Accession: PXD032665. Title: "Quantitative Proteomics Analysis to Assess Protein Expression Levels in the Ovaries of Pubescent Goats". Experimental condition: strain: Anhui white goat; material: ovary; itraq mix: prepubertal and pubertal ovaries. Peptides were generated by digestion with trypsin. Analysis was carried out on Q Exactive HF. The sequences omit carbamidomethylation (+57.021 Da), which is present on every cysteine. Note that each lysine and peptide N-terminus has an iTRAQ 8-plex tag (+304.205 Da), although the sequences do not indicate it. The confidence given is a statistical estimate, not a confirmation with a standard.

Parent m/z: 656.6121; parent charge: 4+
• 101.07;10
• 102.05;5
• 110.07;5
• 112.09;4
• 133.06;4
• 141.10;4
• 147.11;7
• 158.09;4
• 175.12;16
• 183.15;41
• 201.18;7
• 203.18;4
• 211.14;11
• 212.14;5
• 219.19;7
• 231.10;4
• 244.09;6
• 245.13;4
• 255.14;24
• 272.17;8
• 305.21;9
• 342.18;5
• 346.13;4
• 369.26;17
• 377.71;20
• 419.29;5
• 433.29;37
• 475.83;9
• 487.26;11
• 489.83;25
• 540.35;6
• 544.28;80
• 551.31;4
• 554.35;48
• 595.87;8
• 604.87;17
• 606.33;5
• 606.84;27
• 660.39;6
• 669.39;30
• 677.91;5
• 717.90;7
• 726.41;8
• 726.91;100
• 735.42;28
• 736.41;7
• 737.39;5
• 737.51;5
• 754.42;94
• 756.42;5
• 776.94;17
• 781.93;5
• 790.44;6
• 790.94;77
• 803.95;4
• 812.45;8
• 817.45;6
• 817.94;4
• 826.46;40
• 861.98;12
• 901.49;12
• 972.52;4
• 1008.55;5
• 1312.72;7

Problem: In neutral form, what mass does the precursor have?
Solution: With 1.00728 as the proton mass, (m/z − 1.00728) × 4 = 2622.419 Da.

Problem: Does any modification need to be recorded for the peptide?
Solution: No modifications to list.

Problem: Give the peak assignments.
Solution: immonium Q (101.07); immonium E (102.05); immonium R-NH3 (112.09); y1-NH3 (158.09); y1 (175.12); int. PL-CO (183.15); int. PL (211.14); int. ET (231.10); int. DQ (244.09); int. FP (245.13); y2-NH3 (255.14); y2 (272.17); cleaved tag (305.21); y3-NH3 (342.18); int. TED (346.13); b1^2 (369.26); y8^2 (377.71); b2^2 (433.29); y5 (487.26); b3^2 (489.83); y6 (544.28); b4^2 (554.35); b5-H2O^2 (595.87); b5^2 (604.87); b6-H2O^2 (660.39); b6^2 (669.39); b7-H2O^2 (717.90); b7^2 (726.91); y8-H2O (736.41); y8-NH3 (737.39); b1 (737.51); y8 (754.42); b8-H2O^2 (781.93); b8^2 (790.94); b9-H2O^2 (817.45); b9-NH3^2 (817.94); b9^2 (826.46); b10^2 (861.98); y9 (901.49); y10 (972.52)

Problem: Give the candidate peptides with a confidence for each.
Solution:
  KQLETEDQAAFPLGGASPR (confidence 99%)

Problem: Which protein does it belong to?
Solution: Amine oxidase (LOC102168295, A0A452DSW4), residues 567 to 585 (shared; other genes: 2).

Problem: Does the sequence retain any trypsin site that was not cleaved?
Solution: Yes, 1: after K1.

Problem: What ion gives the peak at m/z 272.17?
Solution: The peak at m/z 272.17 is y2: the last 2 residues (PR), charge 1+.

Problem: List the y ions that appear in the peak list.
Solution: y1, y2, y5, y6, y8, y9 and y10.